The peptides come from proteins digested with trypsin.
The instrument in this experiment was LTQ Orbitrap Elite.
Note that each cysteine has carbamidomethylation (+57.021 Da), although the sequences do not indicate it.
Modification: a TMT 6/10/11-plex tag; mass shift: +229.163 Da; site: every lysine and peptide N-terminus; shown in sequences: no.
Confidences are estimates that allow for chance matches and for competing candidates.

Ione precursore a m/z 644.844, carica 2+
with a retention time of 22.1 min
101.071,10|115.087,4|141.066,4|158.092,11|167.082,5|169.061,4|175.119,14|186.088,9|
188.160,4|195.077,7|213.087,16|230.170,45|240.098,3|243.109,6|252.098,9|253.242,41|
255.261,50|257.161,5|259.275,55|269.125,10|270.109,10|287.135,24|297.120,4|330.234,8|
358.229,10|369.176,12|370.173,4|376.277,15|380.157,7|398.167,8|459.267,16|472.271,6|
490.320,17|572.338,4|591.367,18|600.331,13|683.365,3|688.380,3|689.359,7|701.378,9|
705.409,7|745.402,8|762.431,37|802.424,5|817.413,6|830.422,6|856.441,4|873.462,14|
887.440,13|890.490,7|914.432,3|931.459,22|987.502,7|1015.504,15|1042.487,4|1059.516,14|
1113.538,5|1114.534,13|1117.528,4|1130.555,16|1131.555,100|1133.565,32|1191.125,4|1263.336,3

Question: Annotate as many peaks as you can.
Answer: 175.119 = y1 +R, 459.267 = y4 +GQV, 689.359 = y6 +TE, 817.413 = y7 +Q, 931.459 = y8 +N, 358.229 = b1 +Q, 472.271 = b2 +N, 600.331 = b3 +Q, 701.378 = b4 +T, 830.422 = b5 +E, 887.440 = b6 +G, 1015.504 = b7 +Q, 158.092 = y1-NH3, 257.161 = y2-NH3, 914.432 = y8-NH3, 683.365 = b4-H2O, 330.234 = a1, 572.338 = a3, 802.424 = a5, 987.502 = a7, 101.071 = immonium Q, 230.170 = cleaved tag

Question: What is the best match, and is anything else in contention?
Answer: QNQTEGQVR [99%]